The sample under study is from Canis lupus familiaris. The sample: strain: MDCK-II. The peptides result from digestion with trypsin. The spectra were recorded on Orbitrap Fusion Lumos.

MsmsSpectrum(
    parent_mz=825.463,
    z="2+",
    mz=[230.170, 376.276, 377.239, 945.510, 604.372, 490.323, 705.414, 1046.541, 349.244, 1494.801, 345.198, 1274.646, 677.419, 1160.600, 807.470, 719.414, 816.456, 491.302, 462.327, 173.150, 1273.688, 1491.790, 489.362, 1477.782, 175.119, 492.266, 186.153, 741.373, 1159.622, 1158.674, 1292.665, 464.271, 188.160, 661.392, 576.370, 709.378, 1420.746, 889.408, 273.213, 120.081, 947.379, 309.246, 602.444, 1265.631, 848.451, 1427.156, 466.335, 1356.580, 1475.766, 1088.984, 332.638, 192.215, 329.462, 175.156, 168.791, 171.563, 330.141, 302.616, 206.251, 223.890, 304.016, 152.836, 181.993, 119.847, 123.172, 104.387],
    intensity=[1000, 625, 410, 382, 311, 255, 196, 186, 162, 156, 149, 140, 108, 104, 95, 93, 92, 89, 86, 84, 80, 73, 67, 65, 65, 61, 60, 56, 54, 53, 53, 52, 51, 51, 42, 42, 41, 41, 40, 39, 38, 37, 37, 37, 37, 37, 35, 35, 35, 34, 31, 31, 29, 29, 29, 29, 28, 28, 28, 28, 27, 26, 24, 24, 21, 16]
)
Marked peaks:
mz,ion
376.276,y1
491.302,y2
719.414,y4
848.451,y5
945.510,y6
1160.600,y8
1273.688,y9
377.239,b1
490.323,b2
604.372,b3
705.414,b4
1046.541,b7
1159.622,b8
1274.646,b9
349.244,a1
462.327,a2
576.370,a3
677.419,a4
816.456,p-18^2
120.081,imm(F)
230.170,intact tag
Candidate peptides:
1. [+229.1629]-FINTPEDLDK[+229.1629] - 0.99
PTMs: a TMT 6/10/11-plex tag on the N-terminus and a TMT 6/10/11-plex tag on K10; Elemental formula: C69[13C]8H122N14[15N]2O23; Explained intensity: 68%; Bond coverage: 9 of 9; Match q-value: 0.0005